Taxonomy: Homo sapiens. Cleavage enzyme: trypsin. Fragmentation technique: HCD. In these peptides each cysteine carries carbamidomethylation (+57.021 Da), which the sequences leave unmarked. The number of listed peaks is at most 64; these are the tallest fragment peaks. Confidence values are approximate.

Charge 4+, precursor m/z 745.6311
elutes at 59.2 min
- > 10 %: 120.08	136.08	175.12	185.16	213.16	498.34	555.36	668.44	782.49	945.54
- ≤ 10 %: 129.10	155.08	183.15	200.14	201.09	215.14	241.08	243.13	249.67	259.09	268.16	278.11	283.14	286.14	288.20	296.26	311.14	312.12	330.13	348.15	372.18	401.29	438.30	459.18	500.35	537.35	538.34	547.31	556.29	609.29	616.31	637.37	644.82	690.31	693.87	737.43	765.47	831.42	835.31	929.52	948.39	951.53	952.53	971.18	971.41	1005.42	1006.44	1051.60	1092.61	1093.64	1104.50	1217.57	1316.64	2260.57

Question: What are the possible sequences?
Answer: LVLDKDM[Oxidation]AEEGVLEEAEFYNIGPLIR
Probability: 99%
Runners-up: none found

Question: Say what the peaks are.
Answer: 175.12 y1, 288.20 y2, 401.29 y3, 498.34 y4, 249.67 y4++, 555.36 y5, 668.44 y6, 782.49 y7, 945.54 y8, 1092.61 y9, 213.16 b2, 831.42 b7, 1217.57 b11, 609.29 b11++, 1316.64 b12, 538.34 y5-NH3, 765.47 y7-NH3, 185.16 a2, 155.08 internal GP, 201.09 internal AE, 215.14 internal LE-CO, 241.08 internal EE-H2O, 243.13 internal LE, 259.09 internal EE, 268.16 internal IGP, 278.11 internal YN, 283.14 internal FY-CO, 286.14 internal EGV, 311.14 internal FY, 312.12 internal AEE-H2O, 330.13 internal AEE, 348.15 internal AEF, 372.18 internal LEE, 120.08 immonium F, 136.08 immonium Y